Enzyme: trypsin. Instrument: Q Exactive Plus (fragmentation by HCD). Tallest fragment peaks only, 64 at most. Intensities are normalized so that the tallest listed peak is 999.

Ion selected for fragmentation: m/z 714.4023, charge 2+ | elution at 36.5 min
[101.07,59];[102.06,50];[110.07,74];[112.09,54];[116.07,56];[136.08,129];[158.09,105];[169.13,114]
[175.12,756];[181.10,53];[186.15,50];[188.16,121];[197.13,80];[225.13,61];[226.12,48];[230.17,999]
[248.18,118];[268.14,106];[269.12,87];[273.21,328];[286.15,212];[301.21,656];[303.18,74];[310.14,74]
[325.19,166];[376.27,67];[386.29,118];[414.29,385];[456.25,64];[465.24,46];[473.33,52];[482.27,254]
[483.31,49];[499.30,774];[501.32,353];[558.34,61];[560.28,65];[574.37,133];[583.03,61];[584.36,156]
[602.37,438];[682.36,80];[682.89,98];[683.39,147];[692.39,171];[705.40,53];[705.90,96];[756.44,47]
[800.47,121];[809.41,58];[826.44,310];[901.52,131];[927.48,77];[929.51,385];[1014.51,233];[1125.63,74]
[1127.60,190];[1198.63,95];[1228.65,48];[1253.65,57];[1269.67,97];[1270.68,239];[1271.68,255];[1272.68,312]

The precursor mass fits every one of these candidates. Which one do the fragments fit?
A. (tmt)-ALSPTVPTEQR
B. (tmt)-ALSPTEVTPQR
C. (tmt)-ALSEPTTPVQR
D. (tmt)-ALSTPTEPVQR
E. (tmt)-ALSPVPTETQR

D: (tmt)-ALSTPTEPVQR. A count of matched b and y ions gives 9 for A, 9 for B, 11 for C, 14 for D and 9 for E.

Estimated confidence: 0.99
Annotation: imm. Q at 101.07, imm. E at 102.06, imm. R-17 at 112.09, y1-17 at 158.09, int. PV-28 at 169.13, y1 at 175.12, int. PV at 197.13, tag ion at 230.17, a1 at 273.21, y2-17 at 286.15, b1 at 301.21, y2 at 303.18, int. PVQ at 325.19, a2 at 386.29, b2 at 414.29, a3 at 473.33, y4-17 at 482.27, b3-18 at 483.31, y4 at 499.30, b3 at 501.32, a4 at 574.37, b4-18 at 584.36, b4 at 602.37, parent-18^2 at 705.40, b6 at 800.47, y7-17 at 809.41, y7 at 826.44, a7 at 901.52, y8 at 927.48, b7 at 929.51, y9 at 1014.51, b9 at 1125.63, y10 at 1127.60